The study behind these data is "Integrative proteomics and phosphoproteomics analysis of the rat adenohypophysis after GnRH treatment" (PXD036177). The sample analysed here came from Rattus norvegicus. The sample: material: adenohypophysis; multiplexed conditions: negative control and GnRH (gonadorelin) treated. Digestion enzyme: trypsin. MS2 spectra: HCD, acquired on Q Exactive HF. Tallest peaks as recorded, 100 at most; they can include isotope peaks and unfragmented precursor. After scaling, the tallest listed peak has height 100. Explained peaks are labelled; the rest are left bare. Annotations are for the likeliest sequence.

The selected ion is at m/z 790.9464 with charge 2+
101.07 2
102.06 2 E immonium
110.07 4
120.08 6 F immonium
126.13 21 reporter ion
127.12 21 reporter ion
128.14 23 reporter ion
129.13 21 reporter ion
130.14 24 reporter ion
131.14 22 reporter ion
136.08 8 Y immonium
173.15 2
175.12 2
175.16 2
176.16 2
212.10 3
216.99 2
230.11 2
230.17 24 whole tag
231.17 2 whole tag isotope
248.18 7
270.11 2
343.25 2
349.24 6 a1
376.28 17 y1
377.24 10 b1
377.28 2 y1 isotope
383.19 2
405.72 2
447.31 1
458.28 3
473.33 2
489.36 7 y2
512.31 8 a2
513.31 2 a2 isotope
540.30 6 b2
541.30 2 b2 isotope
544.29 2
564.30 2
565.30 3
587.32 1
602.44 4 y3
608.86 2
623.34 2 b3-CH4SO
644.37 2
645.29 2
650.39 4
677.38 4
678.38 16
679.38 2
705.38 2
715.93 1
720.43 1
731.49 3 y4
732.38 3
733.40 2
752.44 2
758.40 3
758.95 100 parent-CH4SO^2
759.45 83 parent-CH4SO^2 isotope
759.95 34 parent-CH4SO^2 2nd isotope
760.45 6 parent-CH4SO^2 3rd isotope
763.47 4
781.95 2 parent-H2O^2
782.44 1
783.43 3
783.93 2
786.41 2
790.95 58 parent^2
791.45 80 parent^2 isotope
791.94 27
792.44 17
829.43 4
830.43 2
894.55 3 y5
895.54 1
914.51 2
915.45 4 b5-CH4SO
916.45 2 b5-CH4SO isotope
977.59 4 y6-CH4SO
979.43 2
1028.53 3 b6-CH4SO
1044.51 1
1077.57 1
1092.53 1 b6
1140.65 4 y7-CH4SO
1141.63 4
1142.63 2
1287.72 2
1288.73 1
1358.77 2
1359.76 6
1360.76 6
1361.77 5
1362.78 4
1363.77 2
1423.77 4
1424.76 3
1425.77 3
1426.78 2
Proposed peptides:
1) [TMT6plex]-FYM[Oxidation]YEILK[TMT6plex] | 55%
2) [TMT6plex]-FYM[Oxidation]YELLK[TMT6plex] | 40%